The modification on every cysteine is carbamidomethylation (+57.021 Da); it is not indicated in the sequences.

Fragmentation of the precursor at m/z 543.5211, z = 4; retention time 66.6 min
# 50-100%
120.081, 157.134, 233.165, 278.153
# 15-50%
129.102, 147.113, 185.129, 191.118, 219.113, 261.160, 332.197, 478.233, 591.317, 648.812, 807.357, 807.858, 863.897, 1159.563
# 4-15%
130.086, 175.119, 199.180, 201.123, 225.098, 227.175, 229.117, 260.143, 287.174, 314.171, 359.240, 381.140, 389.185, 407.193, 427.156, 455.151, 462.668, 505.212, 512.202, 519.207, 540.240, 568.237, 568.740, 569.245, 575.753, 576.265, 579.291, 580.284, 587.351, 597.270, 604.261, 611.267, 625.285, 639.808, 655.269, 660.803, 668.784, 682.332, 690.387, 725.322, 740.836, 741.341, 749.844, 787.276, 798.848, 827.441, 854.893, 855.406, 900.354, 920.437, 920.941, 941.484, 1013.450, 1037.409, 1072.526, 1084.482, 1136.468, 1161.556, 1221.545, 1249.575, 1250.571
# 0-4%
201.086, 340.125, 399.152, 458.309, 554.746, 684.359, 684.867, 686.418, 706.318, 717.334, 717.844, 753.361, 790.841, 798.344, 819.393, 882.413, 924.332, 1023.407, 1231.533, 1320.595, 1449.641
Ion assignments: y1 +K = 147.113; y2 +M = 278.153; y3 +E = 407.193; y4 +A = 478.233; y5 +L = 591.317; y6 +V = 690.387; y7 +H = 827.441; y8 +N = 941.484; y9 +M = 1072.526; y10 +S = 1159.563; y10^2+ = 580.284; y11^2+ +H = 648.812; y12^2+ +D = 706.318; y13^2+ +S = 749.844; y14^2+ +D = 807.357; y15^2+ +L = 863.897; y15^3+ = 576.265; y16^2+ +I = 920.437; b2 +IF = 261.160; b3 +A = 332.197; b13^2+ = 741.341; y1-H2O = 129.102; y1-NH3 = 130.086; y2-H2O = 260.143; y3-H2O = 389.185; y11-H2O^2+ = 639.808; y13-H2O^2+ = 740.836; y14-H2O^2+ = 798.344; y14-NH3^2+ = 798.848; y15-H2O^2+ = 854.893; a2 = 233.165; int AI-CO = 157.134; int AI = 185.129; int FA-CO = 191.118; int IL-CO = 199.180; int AE = 201.086; int LD-CO = 201.123; int FA = 219.113; int HS = 225.098; int IL = 227.175; int LD = 229.117; int LAE = 314.171; int SDH = 340.125; int SDHS = 427.156; int DSDH = 455.151; imm F = 120.081; y14^2+ isotope = 807.858; y15-H2O^2+ isotope = 855.406; y16^2+ isotope = 920.941
Proposed peptide: IFAILDSDHSMNHVLAEMK, 99%
Bonds covered: 17 of 18 | From protein: Rhamnosyl O-methyltransferase (Rv2959c, P9WIM5) | Location: 157-175 | Organism: Mycobacterium tuberculosis

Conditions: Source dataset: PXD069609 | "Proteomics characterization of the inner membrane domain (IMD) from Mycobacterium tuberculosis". Origin (species): Mycobacterium tuberculosis TBR27. Sample details: material: inner membrane domain fraction; medium: Middlebrook 7H9 with OADC. Proteolysis was carried out with trypsin. Instrument | Q Exactive.